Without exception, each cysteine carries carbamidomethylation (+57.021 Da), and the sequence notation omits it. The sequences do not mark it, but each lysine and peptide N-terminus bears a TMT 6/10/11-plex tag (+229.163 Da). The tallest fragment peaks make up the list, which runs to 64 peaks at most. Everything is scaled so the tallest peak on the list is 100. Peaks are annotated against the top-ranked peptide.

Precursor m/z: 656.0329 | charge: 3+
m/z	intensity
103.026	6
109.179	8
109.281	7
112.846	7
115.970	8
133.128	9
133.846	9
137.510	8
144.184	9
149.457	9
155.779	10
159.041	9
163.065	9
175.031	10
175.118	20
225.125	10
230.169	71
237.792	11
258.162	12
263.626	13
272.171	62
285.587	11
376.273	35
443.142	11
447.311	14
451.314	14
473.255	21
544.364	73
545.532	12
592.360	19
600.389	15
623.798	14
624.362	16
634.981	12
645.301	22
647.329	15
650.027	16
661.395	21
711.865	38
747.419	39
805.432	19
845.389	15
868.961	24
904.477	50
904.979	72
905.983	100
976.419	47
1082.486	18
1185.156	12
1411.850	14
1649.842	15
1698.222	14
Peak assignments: {"y1": 376.273, "y2": 447.311, "y3": 544.364, "y4 2+": 451.314, "y8 2+": 661.395, "y10 2+": 747.419, "b2": 473.255, "b4": 645.301, "b6": 845.389, "b9 2+": 711.865, "precursor-H2O 3+": 650.027, "whole tag": 230.169}
Putative peptide: QDGDEAYGKPAK - 99%
Calculated mass: 1965.0776 Da; Precursor error: -0.4 ppm; Intensity explained: 33%; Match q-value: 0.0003; Taxon: Felis catus; Observed mass: 1965.077 Da

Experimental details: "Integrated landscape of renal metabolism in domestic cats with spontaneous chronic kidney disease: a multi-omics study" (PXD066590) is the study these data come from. Biological source: Felis catus. Recorded for this sample: material: kidney cortex. The digest was prepared with trypsin. Instrument used: Orbitrap Fusion Lumos.